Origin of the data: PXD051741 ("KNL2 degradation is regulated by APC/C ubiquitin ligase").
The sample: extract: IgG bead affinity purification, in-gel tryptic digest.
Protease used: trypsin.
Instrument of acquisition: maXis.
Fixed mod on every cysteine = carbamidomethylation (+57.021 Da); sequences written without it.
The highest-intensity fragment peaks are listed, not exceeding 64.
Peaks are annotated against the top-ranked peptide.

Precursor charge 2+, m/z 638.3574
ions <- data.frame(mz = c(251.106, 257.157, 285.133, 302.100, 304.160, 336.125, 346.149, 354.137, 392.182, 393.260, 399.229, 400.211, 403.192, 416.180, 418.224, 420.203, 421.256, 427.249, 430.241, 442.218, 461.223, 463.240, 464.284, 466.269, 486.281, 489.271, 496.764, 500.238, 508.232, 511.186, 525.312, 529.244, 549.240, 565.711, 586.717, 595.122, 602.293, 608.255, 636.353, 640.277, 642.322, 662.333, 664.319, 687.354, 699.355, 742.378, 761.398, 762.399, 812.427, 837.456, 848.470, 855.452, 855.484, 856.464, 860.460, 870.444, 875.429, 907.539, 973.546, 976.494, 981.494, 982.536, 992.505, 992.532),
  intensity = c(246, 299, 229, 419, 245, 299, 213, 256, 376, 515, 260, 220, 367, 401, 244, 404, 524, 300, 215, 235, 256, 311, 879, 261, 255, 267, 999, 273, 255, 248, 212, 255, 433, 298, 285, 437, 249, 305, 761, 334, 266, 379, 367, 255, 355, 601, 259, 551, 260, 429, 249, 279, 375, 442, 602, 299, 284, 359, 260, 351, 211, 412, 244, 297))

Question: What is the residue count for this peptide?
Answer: Its length is 11 residues.

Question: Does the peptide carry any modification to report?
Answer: No.

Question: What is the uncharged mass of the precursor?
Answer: It is 1274.700 Da, since (m/z − 1.00728) × 2 gives that value.

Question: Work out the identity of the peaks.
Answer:
464.284,y4
742.378,y6 +YD
855.452,y7 +L
992.532,y8 +H
496.764,y8 2+
421.256,b4
812.427,b7 +LYD
982.536,b9 +GL
837.456,y7-H2O
393.260,a4
392.182,internal LYD
529.244,internal HLYD

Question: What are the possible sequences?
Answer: IGLHLYDGLFK
Match probability: 98%

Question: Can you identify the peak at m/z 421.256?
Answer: Peak at m/z 421.256, assigned b4: the first 4 residues (IGLH), charge 1+.